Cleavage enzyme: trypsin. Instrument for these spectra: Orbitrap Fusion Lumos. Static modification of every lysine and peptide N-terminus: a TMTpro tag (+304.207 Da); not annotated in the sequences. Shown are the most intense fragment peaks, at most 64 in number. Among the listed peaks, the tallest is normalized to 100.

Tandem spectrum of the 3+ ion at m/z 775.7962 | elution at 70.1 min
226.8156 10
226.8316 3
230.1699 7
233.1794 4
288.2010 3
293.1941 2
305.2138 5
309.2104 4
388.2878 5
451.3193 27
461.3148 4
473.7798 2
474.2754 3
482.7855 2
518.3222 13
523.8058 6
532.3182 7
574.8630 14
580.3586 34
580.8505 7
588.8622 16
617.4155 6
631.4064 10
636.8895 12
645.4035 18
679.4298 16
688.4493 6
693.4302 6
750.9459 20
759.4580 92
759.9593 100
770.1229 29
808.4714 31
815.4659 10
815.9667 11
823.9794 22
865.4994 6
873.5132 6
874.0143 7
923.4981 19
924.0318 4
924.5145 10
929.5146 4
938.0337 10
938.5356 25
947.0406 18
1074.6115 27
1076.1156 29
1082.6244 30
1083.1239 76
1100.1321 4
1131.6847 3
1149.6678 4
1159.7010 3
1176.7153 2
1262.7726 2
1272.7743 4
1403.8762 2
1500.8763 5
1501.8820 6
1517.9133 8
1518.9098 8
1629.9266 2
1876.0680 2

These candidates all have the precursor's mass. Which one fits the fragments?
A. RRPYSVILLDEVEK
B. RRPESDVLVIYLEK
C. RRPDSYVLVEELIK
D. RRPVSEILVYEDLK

Candidate A: RRPYSVILLDEVEK.

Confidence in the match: almost certain, 99%
Peak annotations:
* 305.2138 = intact tag
* 309.2104 = b2++
* 451.3193 = y1
* 461.3148 = b1
* 473.7798 = b5-H2O++
* 474.2754 = b5-NH3++
* 482.7855 = b5++
* 523.8058 = b6-NH3++
* 532.3182 = b6++
* 580.3586 = y2
* 588.8622 = b7++
* 617.4155 = b2
* 636.8895 = b8-NH3++
* 645.4035 = b8++
* 679.4298 = y3
* 693.4302 = b9-NH3++
* 750.9459 = b10-NH3++
* 759.4580 = b10++
* 759.9593 = b10++ isotope
* 770.1229 = precursor-NH3+++
* 808.4714 = y4
* 815.4659 = b11-NH3++
* 815.9667 = b11-NH3++ isotope
* 823.9794 = b11++
* 873.5132 = b12++
* 874.0143 = b12++ isotope
* 923.4981 = y5
* 924.0318 = y13-H2O++
* 929.5146 = b13-NH3++
* 938.0337 = b13++
* 1149.6678 = y7
* 1176.7153 = b7
* 1272.7743 = b8-NH3
* 1500.8763 = b10-NH3
* 1501.8820 = b10-NH3 isotope
* 1517.9133 = b10
* 1518.9098 = b10 isotope
* 1629.9266 = b11-NH3